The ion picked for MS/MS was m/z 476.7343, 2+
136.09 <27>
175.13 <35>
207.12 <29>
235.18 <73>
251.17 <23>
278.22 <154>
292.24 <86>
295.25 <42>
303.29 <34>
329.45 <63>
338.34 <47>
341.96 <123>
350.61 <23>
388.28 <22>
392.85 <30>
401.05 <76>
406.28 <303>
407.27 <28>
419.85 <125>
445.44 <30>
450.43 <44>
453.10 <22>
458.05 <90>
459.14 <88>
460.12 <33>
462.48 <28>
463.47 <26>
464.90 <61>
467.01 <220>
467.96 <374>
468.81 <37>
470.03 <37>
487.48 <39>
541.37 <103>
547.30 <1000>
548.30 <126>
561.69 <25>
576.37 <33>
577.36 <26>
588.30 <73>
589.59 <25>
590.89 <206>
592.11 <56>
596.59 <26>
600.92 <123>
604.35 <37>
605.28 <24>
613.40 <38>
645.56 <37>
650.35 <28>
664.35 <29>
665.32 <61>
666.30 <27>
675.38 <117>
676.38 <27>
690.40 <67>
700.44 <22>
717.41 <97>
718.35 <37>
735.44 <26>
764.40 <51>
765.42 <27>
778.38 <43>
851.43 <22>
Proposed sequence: GGYQPFQR (99%)
Modifications: none | Elemental formula: C43H61N13O12 | Cleavages seen: 6 of 7 | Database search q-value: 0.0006 | Precursor neutral mass: 951.454 Da | Order taken from the database: none
Annotation: 136.09 Imm-Y; 175.13 y1; 278.22 b3; 303.29 y2; 388.28 b4-H2O; 406.28 b4; 407.27 b4 M+1; 419.85 y6++; 450.43 y3; 467.96 parent-H2O++; 547.30 y4; 548.30 y4 M+1; 650.35 b6; 675.38 y5; 676.38 y5 M+1; 778.38 b7

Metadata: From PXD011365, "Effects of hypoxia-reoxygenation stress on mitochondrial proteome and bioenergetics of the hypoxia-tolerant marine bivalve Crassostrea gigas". organism=Magallana gigas. Sample conditions: material: gill mitochondria; extract: phosphoprotein-enriched mitochondrial proteins. Digest: trypsin. Low-resolution MS/MS; allow 0.5 m/z on fragment masses.